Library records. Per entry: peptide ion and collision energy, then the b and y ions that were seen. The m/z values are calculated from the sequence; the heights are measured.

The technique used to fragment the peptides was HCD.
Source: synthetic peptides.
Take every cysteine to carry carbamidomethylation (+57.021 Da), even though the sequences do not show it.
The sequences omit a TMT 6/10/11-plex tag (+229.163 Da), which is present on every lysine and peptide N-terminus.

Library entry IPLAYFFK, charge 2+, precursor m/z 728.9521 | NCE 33
343.25   999 <b1+>
376.28   110 <y1+>
440.31   20 <b2+>
523.34   110 <y2+>
553.39   50 <b3+>
557.83   60 <y7++>
624.43   50 <b4+>
670.41   110 <y3+>
787.49   30 <b5+>
833.48   90 <y4+>
904.51   70 <y5+>
934.56   20 <b6+>
1017.60   20 <y6+>
1081.63   10 <b7+>
1114.65   529 <y7+>

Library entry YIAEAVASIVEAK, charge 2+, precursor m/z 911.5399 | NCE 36
376.28   719 <y1+>
393.23   999 <b1+>
447.31   599 <y2+>
506.32   579 <b2+>
576.36   440 <y3+>
577.35   240 <b3+>
675.42   230 <y4+>
706.40   559 <b4+>
777.43   679 <b5+>
875.54   519 <y6+>
876.50   679 <b6+>
946.58   549 <y7+>
947.54   410 <b7+>
1034.57   210 <b8+>
1045.65   190 <y8+>
1116.68   210 <y9+>
1245.73   230 <y10+>
1246.72   160 <b10+>
1316.76   529 <y11+>
1429.85   130 <y12+>

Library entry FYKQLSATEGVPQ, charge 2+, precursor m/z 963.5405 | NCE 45
147.08   619 <y1+>
244.13   999 <y2+>
377.24   300 <b1+>
540.30   160 <b2+>
613.37   310 <b6++>
648.89   120 <b7++>
699.41   60 <b8++>
763.93   30 <b9++>
792.45   20 <b10++>
897.56   120 <b3+>
1025.62   120 <b4+>
1138.70   50 <b5+>
1225.73   30 <b6+>
1296.77   10 <b7+>
1397.82   10 <b8+>

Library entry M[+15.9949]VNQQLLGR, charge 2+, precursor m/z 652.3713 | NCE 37
175.12   999 <y1+>
232.14   242 <y2+>
345.22   197 <y3+>
377.21   363 <b1+>
458.31   242 <y4+>
476.27   136 <b2+>
586.37   212 <y5+>
590.32   166 <b3+>
714.43   272 <y6+>
718.38   166 <b4+>
828.47   651 <y7+>
846.43   333 <b5+>
927.54   878 <y8+>
959.52   136 <b6+>
1072.60   45 <b7+>

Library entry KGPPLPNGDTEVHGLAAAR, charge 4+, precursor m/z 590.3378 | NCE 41
175.12   260 <y1+>
246.16   30 <y2+>
294.22   40 <b1++>
317.19   60 <y3+>
322.73   260 <b2++>
348.20   460 <y7++>
371.25   240 <b3++>
388.23   180 <y4+>
397.74   40 <y8++>
419.78   30 <b4++>
476.32   999 <b5++>
501.31   160 <y5+>
512.78   30 <y10++>
524.85   10 <b6++>
558.34   999 <y6+>
581.87   150 <b7++>
587.43   90 <b1+>
598.80   10 <y12++>
601.01   20 <b13+++>
610.38   80 <b8++>
620.01   30 <b14+++>
644.45   80 <b2+>
667.90   519 <b9++>
695.39   430 <y7+>
718.42   180 <b10++>
741.50   20 <b3+>
782.94   260 <b11++>
794.46   100 <y8+>
832.47   50 <b12++>
923.51   20 <y9+>
951.64   140 <b5+>
1024.55   20 <y10+>
1196.60   20 <y12+>
1407.70   20 <y14+>

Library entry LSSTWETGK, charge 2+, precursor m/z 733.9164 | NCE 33
343.25   699 <b1+>
376.28   220 <y1+>
430.29   380 <b2+>
433.30   400 <y2+>
517.32   280 <b3+>
534.34   679 <y3+>
618.37   420 <b4+>
663.39   440 <y4+>
804.45   230 <b5+>
849.47   480 <y5+>
933.49   569 <b6+>
950.51   270 <y6+>
1034.54   230 <b7+>
1037.55   330 <y7+>
1091.56   110 <b8+>
1124.58   999 <y8+>

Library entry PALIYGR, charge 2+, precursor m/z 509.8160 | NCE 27
175.12   729 <y1+>
232.14   100 <y2+>
395.20   110 <y3+>
398.26   290 <b2+>
508.29   220 <y4+>
511.34   829 <b3+>
621.37   170 <y5+>
624.43   999 <b4+>
692.41   160 <y6+>
787.49   340 <b5+>
844.51   290 <b6+>

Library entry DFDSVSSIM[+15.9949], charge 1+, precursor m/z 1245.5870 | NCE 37
166.05   30 <y1+>
279.14   10 <y2+>
345.20   300 <b1+>
492.27   110 <b2+>
607.29   999 <b3+>
694.32   569 <b4+>
793.39   250 <b5+>
880.42   240 <b6+>
967.46   150 <b7+>
1080.54   20 <b8+>

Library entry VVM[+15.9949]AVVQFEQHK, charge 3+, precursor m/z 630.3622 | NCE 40
257.17   290 <y2++>
321.20   10 <y3++>
329.24   280 <b1+>
376.28   999 <y1+>
385.72   20 <y4++>
428.31   380 <b2+>
459.26   70 <y5++>
513.33   779 <y2+>
523.29   10 <y6++>
572.82   20 <y7++>
575.34   380 <b3+>
641.39   240 <y3+>
646.38   819 <b4+>
745.45   529 <b5+>
770.44   260 <y4+>
844.52   220 <b6+>
917.50   260 <y5+>
972.57   100 <b7+>
1045.56   110 <y6+>
1119.64   10 <b8+>
1144.63   70 <y7+>
1243.70   10 <y8+>
1248.69   20 <b9+>
1314.74   10 <y9+>

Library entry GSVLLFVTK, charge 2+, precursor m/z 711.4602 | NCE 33
287.19   120 <b1+>
374.22   300 <b2+>
376.28   480 <y1+>
473.29   569 <b3+>
477.32   689 <y2+>
576.39   519 <y3+>
586.38   899 <b4+>
699.46   859 <b5+>
723.46   999 <y4+>
836.54   519 <y5+>
846.53   589 <b6+>
945.60   420 <b7+>
949.63   350 <y6+>
1046.64   170 <b8+>
1048.70   110 <y7+>
1135.73   90 <y8+>

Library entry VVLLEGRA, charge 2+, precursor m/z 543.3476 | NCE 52
246.16   60 <y2+>
303.18   380 <y3+>
329.24   869 <b1+>
428.31   999 <b2+>
432.22   50 <y4+>
541.39   569 <b3+>
545.30   30 <y5+>
654.48   100 <b4+>
658.39   40 <y6+>
757.46   40 <y7+>
783.52   20 <b5+>

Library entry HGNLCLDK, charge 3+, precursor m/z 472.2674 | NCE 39
184.12   120 <b1++>
212.63   60 <b2++>
269.65   849 <b3++>
326.19   280 <b4++>
367.23   200 <b1+>
376.28   869 <y1+>
382.71   10 <y4++>
406.21   20 <b5++>
424.25   180 <b2+>
491.30   919 <y2+>
538.29   999 <b3+>
604.39   549 <y3+>
651.38   330 <b4+>
764.42   160 <y4+>
811.41   40 <b5+>

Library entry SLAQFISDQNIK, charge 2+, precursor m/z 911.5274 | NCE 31
317.20   340 <b1+>
376.28   859 <y1+>
430.29   500 <b2+>
489.36   210 <y2+>
501.32   589 <b3+>
603.40   250 <y3+>
629.38   739 <b4+>
731.46   979 <y4+>
776.45   699 <b5+>
846.49   270 <y5+>
889.53   739 <b6+>
933.52   999 <y6+>
976.57   190 <b7+>
1046.60   509 <y7+>
1091.59   829 <b8+>
1193.67   500 <y8+>
1219.65   160 <b9+>
1321.73   330 <y9+>
1333.69   270 <b10+>
1392.77   290 <y10+>
1446.78   290 <b11+>
1505.85   150 <y11+>

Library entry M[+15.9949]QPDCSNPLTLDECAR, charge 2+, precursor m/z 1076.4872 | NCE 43
175.12   370 <y1+>
246.16   120 <y2+>
377.21   180 <b1+>
406.19   320 <y3+>
505.26   100 <b2+>
535.23   999 <y4+>
650.26   130 <y5+>
717.34   40 <b4+>
763.34   90 <y6+>
864.39   110 <y7+>
977.47   60 <y8+>
1074.52   270 <y9+>
1188.57   60 <y10+>
1275.60   50 <y11+>
1435.63   70 <y12+>
1647.71   40 <y14+>